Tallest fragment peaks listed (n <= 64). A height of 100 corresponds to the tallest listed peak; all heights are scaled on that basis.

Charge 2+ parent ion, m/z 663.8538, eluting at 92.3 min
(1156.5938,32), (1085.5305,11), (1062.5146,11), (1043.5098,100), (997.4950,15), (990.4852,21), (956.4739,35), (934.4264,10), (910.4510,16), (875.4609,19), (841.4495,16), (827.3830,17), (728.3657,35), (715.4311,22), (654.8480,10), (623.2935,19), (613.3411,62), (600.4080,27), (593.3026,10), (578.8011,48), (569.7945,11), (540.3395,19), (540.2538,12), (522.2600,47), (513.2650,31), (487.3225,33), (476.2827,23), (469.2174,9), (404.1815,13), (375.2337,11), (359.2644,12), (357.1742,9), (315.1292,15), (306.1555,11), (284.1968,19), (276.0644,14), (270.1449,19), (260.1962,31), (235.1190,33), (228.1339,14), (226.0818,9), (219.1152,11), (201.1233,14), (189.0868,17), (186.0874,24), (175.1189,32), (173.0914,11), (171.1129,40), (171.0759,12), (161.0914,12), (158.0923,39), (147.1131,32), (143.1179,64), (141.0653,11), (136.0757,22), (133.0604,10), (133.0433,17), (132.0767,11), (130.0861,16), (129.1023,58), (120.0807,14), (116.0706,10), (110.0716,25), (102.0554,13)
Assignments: y1 +R (175.1189) | y3 +SI (375.2337) | y4 +T (476.2827) | y5 +H (613.3411) | y6 +D (728.3657) | y7 +L (841.4495) | y8 +S[+27.9949] (956.4739) | y9 +S (1043.5098) | y9++ (522.2600) | y10 +L (1156.5938) | y10++ (578.8011) | b2 +GL (171.1129) | b3 +L (284.1968) | y1-NH3 (158.0923) | y10-H2O++ (569.7945) | a2 (143.1179) | precursor-H2O++ (654.8480) | internal TS-CO (161.0914) | internal TS-H2O (171.0759) | internal TS (189.0868) | internal LS (201.1233) | Imm-H (110.0716)
Candidate: GLLSS[+27.9949]LDHTSIR (very likely)
Modified residues: formylation on S5
Elemental formula: C56H95N17O20
Calculated monoisotopic mass: 1325.6939 Da
Source protein: Cytochrome c1, heme protein, mitochondrial (Cyc1, Q9D0M3)
Protein's organism: Mus musculus
Measured neutral mass: 1325.693 Da

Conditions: The sample originates from Mus musculus. Conditions of this sample: genotype: wild type; material: heart; extract: integral membrane fraction (carbonate-extracted); time: adult. Proteolysis was carried out with trypsin.